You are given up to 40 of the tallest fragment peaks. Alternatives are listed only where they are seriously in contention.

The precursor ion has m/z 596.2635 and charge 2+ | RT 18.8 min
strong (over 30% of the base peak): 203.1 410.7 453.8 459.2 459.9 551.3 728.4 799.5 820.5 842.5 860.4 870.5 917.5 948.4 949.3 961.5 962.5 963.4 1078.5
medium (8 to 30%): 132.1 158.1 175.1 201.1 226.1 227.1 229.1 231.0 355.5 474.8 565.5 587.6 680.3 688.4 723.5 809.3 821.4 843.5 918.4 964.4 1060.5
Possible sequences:
#1 LDGPEEAECTK - very high, 99%
Mods: none
Elemental formula: C48H78N12O21S
Calculated monoisotopic mass: 1190.5125 Da
Error: -0.1 ppm
Intensity explained: 26%
Assignments:
551.3,y5
680.3,y6
809.3,y7
453.8,y8++
963.4,y9
1078.5,y10
229.1,b2
231.0,y2-NH3
1060.5,y10-H2O
201.1,a2
587.6,precursor-H2O++
964.4,y9 M+1

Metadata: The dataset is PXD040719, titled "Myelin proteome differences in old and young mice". The sample was prepared from Mus musculus. The sample: strain: C57BL/6J; material: sciatic nerve myelin fraction (pooled nerves); extract: myelin isolated by sucrose gradient ultracentrifugation. Cleavage enzyme: trypsin. Acquisition details: instrument Orbitrap Fusion Lumos, fragmentation HCD. Fragment m/z values are accurate only to about 0.5.